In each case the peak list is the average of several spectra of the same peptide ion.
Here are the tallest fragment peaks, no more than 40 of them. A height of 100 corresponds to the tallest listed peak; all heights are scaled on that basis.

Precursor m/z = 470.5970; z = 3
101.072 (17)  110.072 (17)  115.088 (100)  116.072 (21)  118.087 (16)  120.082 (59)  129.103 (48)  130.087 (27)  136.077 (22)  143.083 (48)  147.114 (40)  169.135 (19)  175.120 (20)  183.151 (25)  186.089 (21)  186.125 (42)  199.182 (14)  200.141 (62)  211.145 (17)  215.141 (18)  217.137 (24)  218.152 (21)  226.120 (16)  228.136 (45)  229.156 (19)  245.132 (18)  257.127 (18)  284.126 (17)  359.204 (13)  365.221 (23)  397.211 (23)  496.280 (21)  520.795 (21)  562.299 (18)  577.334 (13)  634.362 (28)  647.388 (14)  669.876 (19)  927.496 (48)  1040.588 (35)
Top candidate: AANIIGIQIEFAK plus a sodium ion in place of a proton (+21.982 Da), site not determined
Reliability: 99%
Runners-up: none found
Protein: Large ribosomal subunit protein uL15 (rplO, P02413)
Location: 97-109
Ion assignments: a2 (115.09); y2-H2O (200.14); imm. F (120.08); b2 (143.08); y8 (927.50); y1-H2O (129.10); internal NI (228.14); y1 (147.11); y9 (1040.59); y11 2+ (634.36); y1-NH3 (130.09); y3 (365.22); y2 (218.15); internal AN (186.09); y9 2+ (520.80); y12 2+ (669.88); b3 (257.13); imm. Q (101.07); y10 2+ (577.33)

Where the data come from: The sample was obtained from Escherichia coli. MS2 fragmentation method: HCD.